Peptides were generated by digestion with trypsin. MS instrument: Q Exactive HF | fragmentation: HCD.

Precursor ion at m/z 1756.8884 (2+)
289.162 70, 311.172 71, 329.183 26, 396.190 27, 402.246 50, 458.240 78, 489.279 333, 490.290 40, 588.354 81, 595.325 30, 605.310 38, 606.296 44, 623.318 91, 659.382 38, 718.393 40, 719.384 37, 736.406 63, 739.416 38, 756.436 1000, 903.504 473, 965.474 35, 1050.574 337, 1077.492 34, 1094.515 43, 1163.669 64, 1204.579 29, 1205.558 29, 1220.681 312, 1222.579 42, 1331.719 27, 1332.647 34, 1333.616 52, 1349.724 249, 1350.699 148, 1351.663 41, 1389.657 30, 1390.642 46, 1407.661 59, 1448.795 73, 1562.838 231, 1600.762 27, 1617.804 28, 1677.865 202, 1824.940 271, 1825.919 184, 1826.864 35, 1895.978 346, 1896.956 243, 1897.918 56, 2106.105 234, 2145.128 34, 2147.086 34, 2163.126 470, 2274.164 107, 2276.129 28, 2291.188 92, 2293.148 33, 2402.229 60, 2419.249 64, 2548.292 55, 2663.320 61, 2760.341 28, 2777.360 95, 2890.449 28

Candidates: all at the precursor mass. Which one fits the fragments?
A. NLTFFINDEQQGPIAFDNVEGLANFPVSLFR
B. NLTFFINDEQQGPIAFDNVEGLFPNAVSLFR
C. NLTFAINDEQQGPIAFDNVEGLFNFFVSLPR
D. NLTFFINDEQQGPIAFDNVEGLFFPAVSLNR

Final answer: D, NLTFFINDEQQGPIAFDNVEGLFFPAVSLNR.

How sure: very high
Fragment ions: 289.162 [y2], 402.246 [y3], 489.279 [y4], 588.354 [y5], 659.382 [y6], 756.436 [y7], 903.504 [y8], 1050.574 [y9], 1163.669 [y10], 1220.681 [y11], 1349.724 [y12], 1448.795 [y13], 1562.838 [y14], 1677.865 [y15], 1824.940 [y16], 1895.978 [y17], 2106.105 [y19], 2163.126 [y20], 2291.188 [y21], 2419.249 [y22], 2548.292 [y23], 2663.320 [y24], 2777.360 [y25], 2890.449 [y26], 329.183 [b3], 623.318 [b5], 736.406 [b6], 965.474 [b8], 1094.515 [b9], 1222.579 [b10], 1407.661 [b12], 1617.804 [b14], 739.416 [y7-NH3], 1331.719 [y12-H2O], 2145.128 [y20-H2O], 2274.164 [y21-NH3], 2402.229 [y22-NH3], 2760.341 [y25-NH3], 311.172 [b3-H2O], 458.240 [b4-H2O], 605.310 [b5-H2O], 606.296 [b5-NH3], 718.393 [b6-H2O], 719.384 [b6-NH3], 1077.492 [b9-NH3], 1205.558 [b10-NH3], 1333.616 [b11-NH3], 1389.657 [b12-H2O], 1390.642 [b12-NH3], 1600.762 [b14-NH3], 595.325 [a5], 396.190 [internal TFF]